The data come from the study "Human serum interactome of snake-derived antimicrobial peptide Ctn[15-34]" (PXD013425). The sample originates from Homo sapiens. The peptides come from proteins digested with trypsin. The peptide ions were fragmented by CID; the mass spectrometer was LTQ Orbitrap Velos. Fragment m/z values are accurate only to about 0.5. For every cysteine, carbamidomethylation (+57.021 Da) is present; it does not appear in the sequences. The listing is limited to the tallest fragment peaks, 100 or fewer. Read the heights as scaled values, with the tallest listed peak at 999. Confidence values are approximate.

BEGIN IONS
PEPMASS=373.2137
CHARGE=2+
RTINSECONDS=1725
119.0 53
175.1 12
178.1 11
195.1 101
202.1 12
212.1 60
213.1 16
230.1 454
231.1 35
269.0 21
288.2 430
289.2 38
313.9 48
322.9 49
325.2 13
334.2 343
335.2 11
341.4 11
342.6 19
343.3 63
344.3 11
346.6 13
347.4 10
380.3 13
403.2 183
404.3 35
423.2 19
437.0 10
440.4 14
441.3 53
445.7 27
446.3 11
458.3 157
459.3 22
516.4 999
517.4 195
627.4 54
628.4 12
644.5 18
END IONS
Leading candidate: ASALDIR
Reliability: 98%
Also possible: none found
Modifications: none; Chemical formula: C31H56N10O11; Calculated monoisotopic mass: 744.4130 Da; Precursor mass error: -0.2 ppm; Share of listed intensity explained: 72%; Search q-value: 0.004; Taxon: Homo sapiens; Neutral mass: 744.413 Da; Cleavage: one end was not made by the enzyme; Residues whose order the peaks leave open: A1-A3, I6-R7
Peaks accounted for: 288.2 y2; 403.2 y3; 516.4 y4; 230.1 b3; 343.3 b4; 458.3 b5; 212.1 b3-H2O; 441.3 b5-NH3; 404.3 y3 isotope; 459.3 b5 isotope; 517.4 y4 isotope